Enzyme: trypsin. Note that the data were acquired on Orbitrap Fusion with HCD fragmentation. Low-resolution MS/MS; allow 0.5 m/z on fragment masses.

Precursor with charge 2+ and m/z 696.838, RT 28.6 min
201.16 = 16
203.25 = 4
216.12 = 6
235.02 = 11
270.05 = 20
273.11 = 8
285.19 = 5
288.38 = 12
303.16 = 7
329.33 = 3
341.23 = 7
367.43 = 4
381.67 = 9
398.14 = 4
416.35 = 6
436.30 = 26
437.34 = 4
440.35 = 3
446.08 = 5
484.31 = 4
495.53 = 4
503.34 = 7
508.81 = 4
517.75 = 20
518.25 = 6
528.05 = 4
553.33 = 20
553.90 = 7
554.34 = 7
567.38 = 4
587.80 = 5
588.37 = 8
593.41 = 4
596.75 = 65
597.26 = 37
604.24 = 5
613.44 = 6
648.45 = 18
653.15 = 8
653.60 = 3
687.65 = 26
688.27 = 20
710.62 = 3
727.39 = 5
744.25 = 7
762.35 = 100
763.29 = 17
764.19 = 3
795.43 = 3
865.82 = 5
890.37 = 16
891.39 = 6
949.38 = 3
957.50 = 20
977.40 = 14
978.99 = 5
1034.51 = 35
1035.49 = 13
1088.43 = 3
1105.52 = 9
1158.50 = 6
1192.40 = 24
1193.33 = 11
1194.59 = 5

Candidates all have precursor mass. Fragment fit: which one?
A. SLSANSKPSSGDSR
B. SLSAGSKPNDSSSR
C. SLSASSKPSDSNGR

B, that is, SLSAGSKPNDSSSR. Series b and y, matched ions: 12 for A, 18 for B and 10 for C.

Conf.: 99%
Assignments: y4 at 436.30 | y7 +PND at 762.35 | y7^2+ at 381.67 | y8 +K at 890.37 | y9 +S at 977.40 | y10 +G at 1034.51 | y10^2+ at 517.75 | y11 +A at 1105.52 | y11^2+ at 553.33 | y12^2+ +S at 596.75 | b2 +SL at 201.16 | b5 +SAG at 416.35 | b6 +S at 503.34 | b10 at 957.50 | y7-18 at 744.25 | y11-17 at 1088.43 | b3-18 at 270.05 | b4-18 at 341.23 | b5-18 at 398.14 | b7-18 at 613.44 | parent-18^2+ at 687.65 | y4 isotope at 437.34 | y7 isotope at 763.29 | y8 isotope at 891.39 | y10 isotope at 1035.49